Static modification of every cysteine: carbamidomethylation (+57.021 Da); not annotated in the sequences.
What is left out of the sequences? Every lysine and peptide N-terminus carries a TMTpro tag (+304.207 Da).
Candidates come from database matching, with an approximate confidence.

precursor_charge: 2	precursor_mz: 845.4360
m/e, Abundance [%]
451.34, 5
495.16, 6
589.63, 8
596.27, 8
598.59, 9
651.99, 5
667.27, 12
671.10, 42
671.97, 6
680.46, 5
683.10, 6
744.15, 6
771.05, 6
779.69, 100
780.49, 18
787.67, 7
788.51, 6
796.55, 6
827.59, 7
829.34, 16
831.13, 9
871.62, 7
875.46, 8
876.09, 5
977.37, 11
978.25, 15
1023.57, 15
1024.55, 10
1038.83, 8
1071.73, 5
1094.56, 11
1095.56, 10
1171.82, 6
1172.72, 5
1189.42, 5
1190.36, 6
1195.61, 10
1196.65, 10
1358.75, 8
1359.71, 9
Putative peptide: ITEDFIATYQAN (prob. 99%)
PTMs: only the fixed ones
Formula: C70[13C]7H117N15[15N]2O25
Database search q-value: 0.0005
Protein's organism: Homo sapiens
Precursor neutral mass: 1688.857 Da
Cleavage: one end was not made by the enzyme
Residues the ladder does not order: I1-I6, Q10-N12
Assignments: 1023.57 = b6, 667.27 = y6, 1094.56 = b7, 1024.55 = b6 iso1, 1195.61 = b8, 596.27 = y5, 1358.75 = b9, 495.16 = y4

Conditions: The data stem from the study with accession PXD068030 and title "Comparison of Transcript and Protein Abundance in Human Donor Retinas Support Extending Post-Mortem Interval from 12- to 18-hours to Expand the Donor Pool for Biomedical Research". The sample material stems from Homo sapiens. Experimental condition: material: retina (macular punch inferior to fovea); mixed in multiplex: post-mortem interval 12 h and 18 h, 7 donors; fraction: high pH fraction 22% acetonitrile. The sample was digested using trypsin. Instrument: Orbitrap Eclipse; fragmentation: CID. Fragment tolerance: 0.5 m/z.